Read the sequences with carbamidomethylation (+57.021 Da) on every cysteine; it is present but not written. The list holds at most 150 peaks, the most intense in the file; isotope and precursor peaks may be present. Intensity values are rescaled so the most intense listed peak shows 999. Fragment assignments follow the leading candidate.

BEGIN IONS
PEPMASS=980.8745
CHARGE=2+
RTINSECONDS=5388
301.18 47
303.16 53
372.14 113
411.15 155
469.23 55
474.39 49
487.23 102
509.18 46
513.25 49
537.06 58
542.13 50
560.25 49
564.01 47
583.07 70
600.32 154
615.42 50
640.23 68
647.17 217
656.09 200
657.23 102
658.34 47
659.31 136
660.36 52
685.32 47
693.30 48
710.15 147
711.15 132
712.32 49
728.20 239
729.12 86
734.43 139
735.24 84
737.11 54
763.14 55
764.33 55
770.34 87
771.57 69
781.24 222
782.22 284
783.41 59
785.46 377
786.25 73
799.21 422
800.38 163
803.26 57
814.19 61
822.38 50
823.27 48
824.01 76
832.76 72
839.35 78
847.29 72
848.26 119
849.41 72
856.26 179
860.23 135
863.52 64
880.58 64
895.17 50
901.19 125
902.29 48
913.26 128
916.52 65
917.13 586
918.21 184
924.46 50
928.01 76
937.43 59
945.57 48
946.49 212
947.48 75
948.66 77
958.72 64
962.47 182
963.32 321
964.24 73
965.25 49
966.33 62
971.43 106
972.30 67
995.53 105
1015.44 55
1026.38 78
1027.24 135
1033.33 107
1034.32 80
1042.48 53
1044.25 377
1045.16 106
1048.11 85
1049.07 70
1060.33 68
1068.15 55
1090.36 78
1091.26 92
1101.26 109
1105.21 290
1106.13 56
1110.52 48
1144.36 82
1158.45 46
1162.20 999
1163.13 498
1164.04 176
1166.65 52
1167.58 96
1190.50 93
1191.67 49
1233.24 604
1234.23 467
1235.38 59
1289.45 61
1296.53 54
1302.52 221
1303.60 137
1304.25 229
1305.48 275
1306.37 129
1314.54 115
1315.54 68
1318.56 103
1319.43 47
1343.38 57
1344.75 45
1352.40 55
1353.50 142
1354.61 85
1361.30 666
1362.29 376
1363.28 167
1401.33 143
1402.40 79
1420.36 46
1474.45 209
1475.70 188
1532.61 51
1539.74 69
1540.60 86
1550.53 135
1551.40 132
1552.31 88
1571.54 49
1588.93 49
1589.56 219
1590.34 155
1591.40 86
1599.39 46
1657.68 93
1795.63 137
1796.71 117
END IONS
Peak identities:
542.13: y5
656.09: y7 +GG
860.23: y9 +GM[Oxidation]
917.13: y10 +G
1048.11: y11 +M
1105.21: y12 +G
1162.20: y13 +G
1233.24: y14 +A
1304.25: y15 +A
1361.30: y16 +G
1474.45: y17 +L
372.14: b4
728.20: b8
799.21: b9 +A
856.26: b10 +G
913.26: b11 +G
1044.25: b12 +M
1101.26: b13 +G
1158.45: b14 +G
1305.48: b15 +M[Oxidation]
1550.53: b18 +GGM
583.07: b6-NH3
640.23: b7-NH3
710.15: b8-H2O
781.24: b9-H2O
782.22: b9-NH3
839.35: b10-NH3
895.17: b11-H2O
1026.38: b12-H2O
1027.24: b12-NH3
1401.33: b17-H2O
1589.56: y18 or b19-H2O
729.12: b8 13C
783.41: b9-NH3 13C
800.38: b9 13C
918.21: y10 13C
1045.16: b12 13C
1049.07: y11 13C
1106.13: y12 13C
1163.13: y13 13C
1234.23: y14 13C
1306.37: b15 13C
1551.40: b18 13C
Plausible peptides:
1. NDAADLGAAGGMGGM[Oxidation]GGMGGM[Oxidation]M: 0.60
2. NDAADLGAAGGMGGM[Oxidation]GGMGGMM[Oxidation]: 0.40
Source protein: Chaperonin GroEL (groEL, P0A6F7); Taxon: Escherichia coli; Neutral mass: 1959.734 Da

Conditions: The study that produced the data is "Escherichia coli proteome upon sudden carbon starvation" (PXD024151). This one is from Escherichia coli. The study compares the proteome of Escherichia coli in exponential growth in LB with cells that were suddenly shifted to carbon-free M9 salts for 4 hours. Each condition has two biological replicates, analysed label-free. Experimental condition: material: cells. Proteins were digested with trypsin. MS instrument: LTQ Orbitrap Elite | fragmentation: CID. Expect fragment mass errors of up to 0.5 m/z.